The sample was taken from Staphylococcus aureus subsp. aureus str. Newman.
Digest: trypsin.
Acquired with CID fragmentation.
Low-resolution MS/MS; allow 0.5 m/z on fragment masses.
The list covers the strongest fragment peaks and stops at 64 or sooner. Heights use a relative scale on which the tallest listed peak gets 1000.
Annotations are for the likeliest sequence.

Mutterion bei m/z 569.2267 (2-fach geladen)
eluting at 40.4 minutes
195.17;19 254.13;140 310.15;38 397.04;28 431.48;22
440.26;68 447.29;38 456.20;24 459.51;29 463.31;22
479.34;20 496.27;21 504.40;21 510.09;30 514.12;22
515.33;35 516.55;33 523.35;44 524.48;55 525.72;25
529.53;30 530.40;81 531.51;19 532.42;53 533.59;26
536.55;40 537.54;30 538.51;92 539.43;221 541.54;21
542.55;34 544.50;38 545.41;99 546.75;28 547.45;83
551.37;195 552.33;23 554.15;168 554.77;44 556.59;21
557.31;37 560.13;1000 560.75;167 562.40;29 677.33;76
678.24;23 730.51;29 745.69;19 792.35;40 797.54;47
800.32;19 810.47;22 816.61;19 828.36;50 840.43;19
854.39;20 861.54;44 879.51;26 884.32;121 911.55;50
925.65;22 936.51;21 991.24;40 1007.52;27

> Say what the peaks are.
310.15: y2
447.29: y3
562.40: y4
677.33: y5
792.35: y6
879.51: y7
828.36: b7
991.24: b8
545.41: y4-17
560.13: precursor-18^2
678.24: y5 iso1

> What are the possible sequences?
(-17.03)-QFSDDDHYK
Confidence: confident, 99%

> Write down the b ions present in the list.
b7 and b8.